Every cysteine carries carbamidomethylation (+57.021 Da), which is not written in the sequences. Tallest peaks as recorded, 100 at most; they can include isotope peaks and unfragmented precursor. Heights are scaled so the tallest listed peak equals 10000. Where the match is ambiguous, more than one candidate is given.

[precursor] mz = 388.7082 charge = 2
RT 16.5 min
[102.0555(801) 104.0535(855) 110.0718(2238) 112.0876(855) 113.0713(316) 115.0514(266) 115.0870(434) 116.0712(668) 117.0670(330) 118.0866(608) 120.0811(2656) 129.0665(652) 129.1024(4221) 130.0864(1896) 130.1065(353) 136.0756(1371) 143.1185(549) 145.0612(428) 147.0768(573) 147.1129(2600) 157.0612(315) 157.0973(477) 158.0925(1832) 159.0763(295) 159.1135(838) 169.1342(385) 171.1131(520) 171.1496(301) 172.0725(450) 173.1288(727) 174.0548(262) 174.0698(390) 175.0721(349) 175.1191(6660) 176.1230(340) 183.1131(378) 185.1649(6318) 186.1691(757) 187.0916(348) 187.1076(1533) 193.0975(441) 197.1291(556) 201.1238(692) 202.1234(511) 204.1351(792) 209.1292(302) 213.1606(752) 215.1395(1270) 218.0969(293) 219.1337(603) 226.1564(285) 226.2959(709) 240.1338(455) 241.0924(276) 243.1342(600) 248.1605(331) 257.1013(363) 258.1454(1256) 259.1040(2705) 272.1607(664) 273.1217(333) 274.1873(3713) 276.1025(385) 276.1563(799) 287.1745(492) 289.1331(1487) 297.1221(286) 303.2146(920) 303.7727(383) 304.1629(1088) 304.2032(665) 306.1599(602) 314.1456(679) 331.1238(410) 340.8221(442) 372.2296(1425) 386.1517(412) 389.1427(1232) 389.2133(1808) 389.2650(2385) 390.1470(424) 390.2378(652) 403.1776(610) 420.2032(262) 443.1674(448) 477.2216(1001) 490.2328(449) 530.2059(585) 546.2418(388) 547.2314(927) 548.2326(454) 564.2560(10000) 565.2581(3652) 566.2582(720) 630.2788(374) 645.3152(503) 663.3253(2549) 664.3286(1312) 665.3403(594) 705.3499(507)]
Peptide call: IVSGNMR, 99%
Molecular formula: C31H57N11O10S
Mass error: +1.0 ppm
Cleavages seen: 6 of 6
Annotation: 175.1191: y1 +R; 306.1599: y2 +M; 420.2032: y3 +N; 477.2216: y4 +G; 564.2560: y5 +S; 663.3253: y6 +V; 213.1606: b2 +IV; 158.0925: y1-NH3; 289.1331: y2-NH3; 403.1776: y3-NH3; 546.2418: y5-H2O; 547.2314: y5-NH3; 645.3152: y6-H2O; 185.1649: a2; 241.0924: int SGN-H2O; 259.1040: int SGN; 390.1470: int SGNM; 104.0535: M immonium; 112.0876: R-NH3 immonium; 176.1230: y1 iso1; 186.1691: a2 iso1; 548.2326: y5-NH3 iso1; 565.2581: y5 iso1; 566.2582: y5 iso2; 664.3286: y6 iso1

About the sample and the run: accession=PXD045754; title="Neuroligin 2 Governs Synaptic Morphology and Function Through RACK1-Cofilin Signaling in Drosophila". Source organism: Drosophila melanogaster. Recorded for this sample: extract: affinity pull-down. Digested with trypsin. The peptide ions were fragmented by HCD; the mass spectrometer was Q Exactive.